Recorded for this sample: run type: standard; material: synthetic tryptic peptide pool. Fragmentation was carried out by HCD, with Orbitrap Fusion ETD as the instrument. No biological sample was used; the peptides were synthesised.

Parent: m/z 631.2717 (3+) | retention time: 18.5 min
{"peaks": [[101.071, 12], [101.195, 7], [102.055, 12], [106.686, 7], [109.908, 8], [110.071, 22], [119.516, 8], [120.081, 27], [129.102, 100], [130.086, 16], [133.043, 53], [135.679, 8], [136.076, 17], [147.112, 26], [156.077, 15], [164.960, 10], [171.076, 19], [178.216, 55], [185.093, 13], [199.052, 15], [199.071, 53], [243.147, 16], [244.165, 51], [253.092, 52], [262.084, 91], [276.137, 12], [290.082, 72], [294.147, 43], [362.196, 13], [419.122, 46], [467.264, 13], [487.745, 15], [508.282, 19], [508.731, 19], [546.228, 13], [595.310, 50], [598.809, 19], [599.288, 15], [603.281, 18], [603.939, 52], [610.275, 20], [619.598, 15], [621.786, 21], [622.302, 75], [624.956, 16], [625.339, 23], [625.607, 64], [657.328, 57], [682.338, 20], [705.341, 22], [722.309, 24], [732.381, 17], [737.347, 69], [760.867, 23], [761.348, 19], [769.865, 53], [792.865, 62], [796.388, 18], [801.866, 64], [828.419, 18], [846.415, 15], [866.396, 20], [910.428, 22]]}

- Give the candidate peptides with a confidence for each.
  C[Carbamidomethyl]EEC[Carbamidomethyl]GKAFNNSSTLM[Oxidation]K (99%)

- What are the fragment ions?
  129.102 = y1-H2O+, 262.084 = a2+, 290.082 = b2+, 737.347 = y13++, 801.866 = y14++, 792.865 = y14-H2O++, 657.328 = y12++, 133.043 = a1+, 769.865 = y14-CH4SO++, 595.310 = y5+, 419.122 = b3+, 294.147 = y2+, 120.081 = immonium F, 147.112 = y1+, 705.341 = y13-CH4SO++, 910.428 = y8+, 866.396 = y15++, 682.338 = y6+, 508.282 = y4+, 796.388 = y7+, 732.381 = y7-CH4SO+, 130.086 = y1-NH3+, 102.055 = immonium E, 276.137 = y2-H2O+

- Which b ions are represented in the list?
  b2 and b3.

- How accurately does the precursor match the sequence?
  Theoretical m/z 631.2709; mass error +1.2 ppm.

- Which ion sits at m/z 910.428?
  At m/z 910.428 the ion is y8+, which denotes the last 8 residues (NNSSTLMK), charge 1+.